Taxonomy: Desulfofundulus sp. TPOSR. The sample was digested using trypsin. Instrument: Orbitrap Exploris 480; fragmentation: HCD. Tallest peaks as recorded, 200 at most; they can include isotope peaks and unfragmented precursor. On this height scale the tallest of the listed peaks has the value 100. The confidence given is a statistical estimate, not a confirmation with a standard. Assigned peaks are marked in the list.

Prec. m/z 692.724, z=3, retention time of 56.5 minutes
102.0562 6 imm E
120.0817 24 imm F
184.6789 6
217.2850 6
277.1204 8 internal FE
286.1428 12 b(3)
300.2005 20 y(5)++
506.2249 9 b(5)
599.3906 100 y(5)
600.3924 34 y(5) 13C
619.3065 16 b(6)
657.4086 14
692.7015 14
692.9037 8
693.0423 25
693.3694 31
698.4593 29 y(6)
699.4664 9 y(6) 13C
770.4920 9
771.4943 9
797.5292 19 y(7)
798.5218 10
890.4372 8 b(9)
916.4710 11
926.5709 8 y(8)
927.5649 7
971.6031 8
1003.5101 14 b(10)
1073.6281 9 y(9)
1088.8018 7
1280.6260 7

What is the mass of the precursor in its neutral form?
2075.150 Da, i.e. (m/z − 1.00728) × 3.

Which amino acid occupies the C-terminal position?
It is arginine (R).

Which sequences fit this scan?
VADYGIVGDLFEVVPLLTR
ID confidence: confident, 99%
Close rivals: none in contention

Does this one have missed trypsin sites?
It has none.

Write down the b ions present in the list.
b3, b5, b6, b9 and b10.